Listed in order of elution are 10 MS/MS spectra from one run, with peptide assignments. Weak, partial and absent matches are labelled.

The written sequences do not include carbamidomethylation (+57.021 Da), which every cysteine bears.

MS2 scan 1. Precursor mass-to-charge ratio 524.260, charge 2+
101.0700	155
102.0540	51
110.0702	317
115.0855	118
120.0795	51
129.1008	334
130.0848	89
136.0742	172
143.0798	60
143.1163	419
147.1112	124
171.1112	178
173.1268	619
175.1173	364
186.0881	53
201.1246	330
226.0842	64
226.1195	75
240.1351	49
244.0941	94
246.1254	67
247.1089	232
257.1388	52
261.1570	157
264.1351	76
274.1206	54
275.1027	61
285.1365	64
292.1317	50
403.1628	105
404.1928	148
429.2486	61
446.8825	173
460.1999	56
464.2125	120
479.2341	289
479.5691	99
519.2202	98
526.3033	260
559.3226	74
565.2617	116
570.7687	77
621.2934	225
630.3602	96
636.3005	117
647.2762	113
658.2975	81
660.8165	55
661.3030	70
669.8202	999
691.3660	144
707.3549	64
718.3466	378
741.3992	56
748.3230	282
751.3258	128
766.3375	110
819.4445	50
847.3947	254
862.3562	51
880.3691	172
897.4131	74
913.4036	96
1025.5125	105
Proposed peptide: SIVTQDGGDR (confidence 99%)
Elemental formula: C41H70N14O18; Calculated monoisotopic mass: 1046.4993 Da; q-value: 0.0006; Observed mass: 1046.505 Da; Residues the ladder does not order: S1-I2, G7-D9
Peak identities: 175.12 -> y1 | 404.19 -> y4 | 519.22 -> y5 | 647.28 -> y6 | 748.32 -> y7 | 847.39 -> y8 | 201.12 -> b2 | 173.13 -> a2 | 101.07 -> imm Q

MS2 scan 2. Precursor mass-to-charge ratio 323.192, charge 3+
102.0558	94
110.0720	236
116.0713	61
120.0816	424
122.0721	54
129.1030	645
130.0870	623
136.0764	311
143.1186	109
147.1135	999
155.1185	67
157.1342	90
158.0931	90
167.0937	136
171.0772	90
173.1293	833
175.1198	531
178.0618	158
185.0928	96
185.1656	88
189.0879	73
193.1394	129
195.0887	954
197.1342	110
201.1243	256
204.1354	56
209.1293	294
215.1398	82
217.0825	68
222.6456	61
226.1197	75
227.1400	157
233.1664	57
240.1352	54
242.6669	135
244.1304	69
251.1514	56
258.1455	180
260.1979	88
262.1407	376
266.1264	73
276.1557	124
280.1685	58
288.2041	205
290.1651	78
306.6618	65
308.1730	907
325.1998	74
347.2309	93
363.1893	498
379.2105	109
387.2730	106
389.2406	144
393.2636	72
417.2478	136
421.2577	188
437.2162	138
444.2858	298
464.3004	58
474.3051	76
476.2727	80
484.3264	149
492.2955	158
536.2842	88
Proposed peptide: GHLIAITDK (confidence 99%)
Elemental formula: C43H74N12O13; Calculated monoisotopic mass: 966.5498 Da; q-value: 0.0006; Observed mass: 966.554 Da; Residues the ladder does not order: G1-H2
Peak identities: 147.11 -> y1 | 262.14 -> y2 | 363.19 -> y3 | 476.27 -> y4 | 195.09 -> b2 | 308.17 -> b3 | 421.26 -> b4 | 492.30 -> b5 | 129.10 -> y1-H2O | 130.09 -> y1-NH3 | 244.13 -> y2-H2O | 290.17 -> b3-H2O | 167.09 -> a2 | 393.26 -> a4 | 464.30 -> a5 | 189.09 -> internal-TD-CO | 215.14 -> internal-IT | 217.08 -> internal-TD | 251.15 -> internal-HL | 110.07 -> imm H

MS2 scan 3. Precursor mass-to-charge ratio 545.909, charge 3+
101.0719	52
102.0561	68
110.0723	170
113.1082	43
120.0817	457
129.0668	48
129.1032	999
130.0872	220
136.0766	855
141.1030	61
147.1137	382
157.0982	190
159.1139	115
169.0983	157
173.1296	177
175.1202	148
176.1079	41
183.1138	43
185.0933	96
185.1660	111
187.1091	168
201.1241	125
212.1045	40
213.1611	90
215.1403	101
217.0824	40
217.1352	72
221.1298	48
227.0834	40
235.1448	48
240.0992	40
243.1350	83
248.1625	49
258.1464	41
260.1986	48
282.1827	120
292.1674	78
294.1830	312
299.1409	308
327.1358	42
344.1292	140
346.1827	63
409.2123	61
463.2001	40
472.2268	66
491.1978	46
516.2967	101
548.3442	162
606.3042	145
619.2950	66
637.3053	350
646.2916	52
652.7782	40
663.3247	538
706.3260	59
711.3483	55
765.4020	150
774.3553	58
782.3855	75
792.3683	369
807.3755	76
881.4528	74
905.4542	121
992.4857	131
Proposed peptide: SPFTDFNNNHDAEK (confidence 60%)
Observed mass: 1634.705 Da
Peak identities: 147.11 -> y1 | 652.78 -> y11 2+ | 185.09 -> b2 | 129.10 -> y1-H2O | 130.09 -> y1-NH3 | 258.15 -> y2-H2O | 157.10 -> a2 | 102.06 -> imm E | 110.07 -> imm H | 120.08 -> imm F

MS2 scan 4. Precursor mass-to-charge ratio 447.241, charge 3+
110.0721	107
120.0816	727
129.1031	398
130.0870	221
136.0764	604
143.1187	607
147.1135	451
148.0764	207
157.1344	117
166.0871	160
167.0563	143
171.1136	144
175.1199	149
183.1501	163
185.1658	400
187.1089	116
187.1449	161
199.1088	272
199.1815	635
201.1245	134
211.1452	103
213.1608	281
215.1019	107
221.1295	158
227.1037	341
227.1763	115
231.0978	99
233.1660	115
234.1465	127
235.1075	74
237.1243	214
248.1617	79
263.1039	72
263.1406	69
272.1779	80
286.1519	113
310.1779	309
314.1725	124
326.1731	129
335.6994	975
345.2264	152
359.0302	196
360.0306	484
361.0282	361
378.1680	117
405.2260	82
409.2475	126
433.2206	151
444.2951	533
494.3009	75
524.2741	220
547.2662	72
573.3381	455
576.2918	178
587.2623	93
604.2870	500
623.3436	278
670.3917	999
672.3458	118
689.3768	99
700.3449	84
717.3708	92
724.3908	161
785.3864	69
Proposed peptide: REFNGLVDVYK (confidence 99%)
Elemental formula: C61H94N16O18; Calculated monoisotopic mass: 1338.6932 Da; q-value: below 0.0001; Observed mass: 1338.701 Da; Residues the ladder does not order: R1-E2
Peak identities: 147.11 -> y1 | 310.18 -> y2 | 409.25 -> y3 | 524.27 -> y4 | 623.34 -> y5 | 286.15 -> b2 | 433.22 -> b3 | 547.27 -> b4 | 604.29 -> b5 | 717.37 -> b6 | 129.10 -> y1-H2O | 130.09 -> y1-NH3 | 587.26 -> b5-NH3 | 700.34 -> b6-NH3 | 405.23 -> a3 | 576.29 -> a5 | 689.38 -> a6 | 314.17 -> internal-VDV | 378.17 -> internal-DVY | 120.08 -> imm F | 136.08 -> imm Y

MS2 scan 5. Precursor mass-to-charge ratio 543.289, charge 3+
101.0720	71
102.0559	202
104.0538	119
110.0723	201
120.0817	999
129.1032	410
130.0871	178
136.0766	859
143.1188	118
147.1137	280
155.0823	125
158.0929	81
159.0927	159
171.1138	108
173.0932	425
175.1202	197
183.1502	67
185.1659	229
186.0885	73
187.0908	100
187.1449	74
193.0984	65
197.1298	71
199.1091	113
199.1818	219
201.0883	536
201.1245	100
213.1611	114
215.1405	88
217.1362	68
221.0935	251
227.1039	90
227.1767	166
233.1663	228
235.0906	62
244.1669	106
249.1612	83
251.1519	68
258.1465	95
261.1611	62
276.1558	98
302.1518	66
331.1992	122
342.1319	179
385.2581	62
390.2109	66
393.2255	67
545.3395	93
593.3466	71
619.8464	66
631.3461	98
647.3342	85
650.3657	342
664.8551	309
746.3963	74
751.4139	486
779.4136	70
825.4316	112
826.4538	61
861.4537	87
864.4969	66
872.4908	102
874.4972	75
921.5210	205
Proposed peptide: AEVPEDLKELVEEK (confidence 90%)
Elemental formula: C71H118N16O27; Calculated monoisotopic mass: 1626.8352 Da; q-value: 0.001; Observed mass: 1626.845 Da; Residues the ladder does not order: A1-E2, P4-L7, E9-E12
Peak identities: 147.11 -> y1 | 276.16 -> y2 | 746.40 -> y6 | 874.50 -> y7 | 664.86 -> y11 2+ | 201.09 -> b2 | 129.10 -> y1-H2O | 130.09 -> y1-NH3 | 258.15 -> y2-H2O | 173.09 -> a2 | 102.06 -> imm E
Further peaks fit a co-eluting peptide: YGLTGSIFAR, 2+, precursor 542.80. Ions: 175.12 -> y1 | 221.09 -> b2 | 393.23 -> y3 | 593.35 -> y5 | 650.37 -> y6 | 751.41 -> y7 | 864.50 -> y8 | 921.52 -> y9

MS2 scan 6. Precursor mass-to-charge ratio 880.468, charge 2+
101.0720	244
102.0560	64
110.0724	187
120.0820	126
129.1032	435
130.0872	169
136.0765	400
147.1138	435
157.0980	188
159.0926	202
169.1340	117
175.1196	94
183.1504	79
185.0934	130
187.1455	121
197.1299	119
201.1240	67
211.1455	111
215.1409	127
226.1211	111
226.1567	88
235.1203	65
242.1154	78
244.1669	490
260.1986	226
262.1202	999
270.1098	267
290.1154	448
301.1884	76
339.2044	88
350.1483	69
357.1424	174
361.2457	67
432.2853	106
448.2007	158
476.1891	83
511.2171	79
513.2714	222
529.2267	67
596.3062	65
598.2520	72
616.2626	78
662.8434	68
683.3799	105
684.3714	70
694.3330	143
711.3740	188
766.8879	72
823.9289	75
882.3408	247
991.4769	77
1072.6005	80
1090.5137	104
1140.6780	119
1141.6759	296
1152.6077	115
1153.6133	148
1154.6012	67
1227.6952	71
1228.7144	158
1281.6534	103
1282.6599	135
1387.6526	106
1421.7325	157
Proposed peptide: LPQPHDGAVEVEDILK (confidence 99%)
Elemental formula: C78H126N20O26; Calculated monoisotopic mass: 1758.9152 Da; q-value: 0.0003; Observed mass: 1758.921 Da; Residues the ladder does not order: H5-D6, G7-D13
Peak identities: 147.11 -> y1 | 260.20 -> y2 | 1072.60 -> y10 | 662.84 -> y12 2+ | 1421.73 -> y13 | 711.37 -> y13 2+ | 823.93 -> y15 2+ | 211.15 -> b2 | 339.20 -> b3 | 1387.65 -> b13 | 694.33 -> b13 2+ | 129.10 -> y1-H2O | 130.09 -> y1-NH3 | 766.89 -> y14-NH3 2+ | 183.15 -> a2 | 350.15 -> internal-PHD | 101.07 -> imm Q | 102.06 -> imm E | 110.07 -> imm H

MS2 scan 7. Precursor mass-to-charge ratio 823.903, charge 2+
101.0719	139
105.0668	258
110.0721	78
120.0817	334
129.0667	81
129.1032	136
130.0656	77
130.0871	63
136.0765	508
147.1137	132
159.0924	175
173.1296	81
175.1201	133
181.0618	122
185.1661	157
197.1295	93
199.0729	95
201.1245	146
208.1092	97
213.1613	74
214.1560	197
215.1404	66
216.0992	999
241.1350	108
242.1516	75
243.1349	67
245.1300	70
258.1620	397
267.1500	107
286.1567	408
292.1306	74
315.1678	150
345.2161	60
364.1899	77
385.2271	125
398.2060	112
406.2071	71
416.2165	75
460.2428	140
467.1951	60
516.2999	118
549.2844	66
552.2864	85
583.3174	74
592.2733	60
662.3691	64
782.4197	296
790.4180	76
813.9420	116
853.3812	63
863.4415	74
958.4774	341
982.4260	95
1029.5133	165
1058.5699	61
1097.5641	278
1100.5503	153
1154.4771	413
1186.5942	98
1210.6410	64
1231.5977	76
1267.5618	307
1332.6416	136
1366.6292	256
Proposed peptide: SQVTMAAPFMSSYVK (confidence 99%)
Elemental formula: C73H115N17O22S2; Calculated monoisotopic mass: 1645.7844 Da; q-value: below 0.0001; Observed mass: 1645.791 Da; Residues the ladder does not order: S1-Q2, P8-M10, S11-V14
Peak identities: 147.11 -> y1 | 583.32 -> y5 | 958.48 -> y8 | 1029.51 -> y9 | 1100.55 -> y10 | 1231.60 -> y11 | 1332.64 -> y12 | 216.10 -> b2 | 315.17 -> b3 | 416.22 -> b4 | 129.10 -> y1-H2O | 130.09 -> y1-NH3 | 199.07 -> b2-NH3 | 398.21 -> b4-H2O | 101.07 -> imm Q | 120.08 -> imm F | 136.08 -> imm Y

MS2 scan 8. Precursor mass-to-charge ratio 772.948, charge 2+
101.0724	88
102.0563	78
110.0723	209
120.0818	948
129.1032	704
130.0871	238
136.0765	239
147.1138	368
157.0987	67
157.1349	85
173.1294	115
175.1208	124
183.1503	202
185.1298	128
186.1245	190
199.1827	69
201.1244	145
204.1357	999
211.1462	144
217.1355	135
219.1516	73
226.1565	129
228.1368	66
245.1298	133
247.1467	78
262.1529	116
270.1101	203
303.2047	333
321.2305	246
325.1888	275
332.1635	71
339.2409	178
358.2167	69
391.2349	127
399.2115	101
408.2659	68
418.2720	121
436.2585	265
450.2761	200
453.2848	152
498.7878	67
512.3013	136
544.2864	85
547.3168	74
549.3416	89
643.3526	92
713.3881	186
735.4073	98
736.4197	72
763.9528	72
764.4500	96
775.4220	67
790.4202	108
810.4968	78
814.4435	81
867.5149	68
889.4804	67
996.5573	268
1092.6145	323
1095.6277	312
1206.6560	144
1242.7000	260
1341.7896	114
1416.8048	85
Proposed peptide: KPLNPFLGEVFVGK (confidence 99%)
Elemental formula: C75H117N17O18; Calculated monoisotopic mass: 1543.8762 Da; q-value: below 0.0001; Observed mass: 1543.881 Da; Residues the ladder does not order: P5-L7
Peak identities: 147.11 -> y1 | 204.14 -> y2 | 303.20 -> y3 | 450.28 -> y4 | 549.34 -> y5 | 735.41 -> y7 | 1092.61 -> y10 | 1206.66 -> y11 | 1416.80 -> y13 | 226.16 -> b2 | 339.24 -> b3 | 453.28 -> b4 | 810.50 -> b7 | 867.51 -> b8 | 996.56 -> b9 | 498.79 -> b9 2+ | 1095.63 -> b10 | 1242.70 -> b11 | 129.10 -> y1-H2O | 130.09 -> y1-NH3 | 186.12 -> y2-H2O | 321.23 -> b3-H2O | 436.26 -> b4-NH3 | 763.95 -> parent-H2O 2+ | 157.10 -> internal-VG | 183.15 -> internal-PL-CO | 211.15 -> internal-PL | 217.14 -> internal-PF-CO | 219.15 -> internal-VF-CO | 228.14 -> internal-LN | 245.13 -> internal-PF | 247.15 -> internal-VF | 325.19 -> internal-PLN | 358.22 -> internal-PFL | 643.35 -> internal-PFLGEV | 102.06 -> imm E | 120.08 -> imm F | 764.45 -> parent-H2O 2+ iso1

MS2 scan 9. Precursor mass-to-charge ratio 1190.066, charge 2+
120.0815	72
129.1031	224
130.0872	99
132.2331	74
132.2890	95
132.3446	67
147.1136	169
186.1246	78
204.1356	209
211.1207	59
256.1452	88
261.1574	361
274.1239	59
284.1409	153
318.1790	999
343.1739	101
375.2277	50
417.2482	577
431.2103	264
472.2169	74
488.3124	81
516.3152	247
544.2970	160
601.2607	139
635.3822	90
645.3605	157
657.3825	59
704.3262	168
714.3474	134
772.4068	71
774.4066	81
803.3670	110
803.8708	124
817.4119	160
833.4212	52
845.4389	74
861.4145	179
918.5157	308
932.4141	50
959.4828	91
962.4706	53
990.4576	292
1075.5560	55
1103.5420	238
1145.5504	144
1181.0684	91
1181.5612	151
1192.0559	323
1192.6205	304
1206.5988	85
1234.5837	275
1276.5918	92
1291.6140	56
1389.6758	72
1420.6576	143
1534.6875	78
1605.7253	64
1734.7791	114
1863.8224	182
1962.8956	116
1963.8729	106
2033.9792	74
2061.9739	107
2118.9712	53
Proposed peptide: ARDEELFELMGENAEEVVGGGK (confidence 99%)
Elemental formula: C100H159N27O38S; Calculated monoisotopic mass: 2378.1060 Da; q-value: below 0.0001; Observed mass: 2378.117 Da; Residues the ladder does not order: A1-D3
Peak identities: 147.11 -> y1 | 204.14 -> y2 | 261.16 -> y3 | 318.18 -> y4 | 417.25 -> y5 | 516.32 -> y6 | 645.36 -> y7 | 774.41 -> y8 | 845.44 -> y9 | 959.48 -> y10 | 1145.55 -> y12 | 1276.59 -> y13 | 1389.68 -> y14 | 343.17 -> b3 | 472.22 -> b4 | 601.26 -> b5 | 714.35 -> b6 | 861.41 -> b7 | 990.46 -> b8 | 1103.54 -> b9 | 1234.58 -> b10 | 1291.61 -> b11 | 1420.66 -> b12 | 1534.69 -> b13 | 1605.73 -> b14 | 803.37 -> b14 2+ | 1734.78 -> b15 | 1863.82 -> b16 | 932.41 -> b16 2+ | 1962.90 -> b17 | 2061.97 -> b18 | 2118.97 -> b19 | 129.10 -> y1-H2O | 130.09 -> y1-NH3 | 186.12 -> y2-H2O | 211.12 -> b2-NH3 | 833.42 -> a7 | 1181.07 -> parent-H2O 2+ | 1181.56 -> parent-NH3 2+ | 120.08 -> imm F | 803.87 -> b14 2+ iso1

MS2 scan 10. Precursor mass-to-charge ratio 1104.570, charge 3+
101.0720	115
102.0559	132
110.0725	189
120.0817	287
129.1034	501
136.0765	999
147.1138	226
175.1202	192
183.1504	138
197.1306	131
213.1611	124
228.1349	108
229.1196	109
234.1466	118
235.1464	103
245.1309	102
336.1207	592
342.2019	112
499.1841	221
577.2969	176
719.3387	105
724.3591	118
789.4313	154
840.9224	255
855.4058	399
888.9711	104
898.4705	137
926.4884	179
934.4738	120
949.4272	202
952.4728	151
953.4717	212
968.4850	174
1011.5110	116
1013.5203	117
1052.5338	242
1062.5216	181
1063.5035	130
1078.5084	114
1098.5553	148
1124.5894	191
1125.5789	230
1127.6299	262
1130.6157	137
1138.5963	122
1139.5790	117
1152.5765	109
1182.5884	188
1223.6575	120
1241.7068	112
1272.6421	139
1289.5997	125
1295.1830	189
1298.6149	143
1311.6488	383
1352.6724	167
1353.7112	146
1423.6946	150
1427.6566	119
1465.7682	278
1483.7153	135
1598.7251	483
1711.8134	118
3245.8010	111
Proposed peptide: DRPNLEEVVEELKELGATQVITEEQNNSK (confidence 90%)
Elemental formula: C139H231N39O54; Calculated monoisotopic mass: 3310.6529 Da; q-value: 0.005; Observed mass: 3310.688 Da; Residues the ladder does not order: D1-V8, E10-L12, K13-E14, L15-V20, T22-E23, E24-N27
Peak identities: 147.11 -> y1 | 234.15 -> y2 | 719.34 -> y6 | 949.43 -> y8 | 1062.52 -> y9 | 953.47 -> b8 | 1052.53 -> b9 | 1423.69 -> b12 | 840.92 -> b14 2+ | 1125.58 -> b20 2+ | 129.10 -> y1-H2O | 888.97 -> b15-NH3 2+ | 952.47 -> b17-H2O 2+ | 1223.66 -> b22-H2O 2+ | 1352.67 -> b24-H2O 2+ | 1098.56 -> parent-H2O 3+ | 101.07 -> imm Q | 102.06 -> imm E

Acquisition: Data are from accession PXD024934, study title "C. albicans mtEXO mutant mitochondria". The sample material stems from Candida albicans. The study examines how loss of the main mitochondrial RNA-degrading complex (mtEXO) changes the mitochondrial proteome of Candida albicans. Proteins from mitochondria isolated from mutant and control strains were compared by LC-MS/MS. Experimental condition: material: isolated mitochondria; extract: FASP trypsin digest. Digestion: trypsin. Precursors were fragmented using HCD; instrument: LTQ Orbitrap Elite.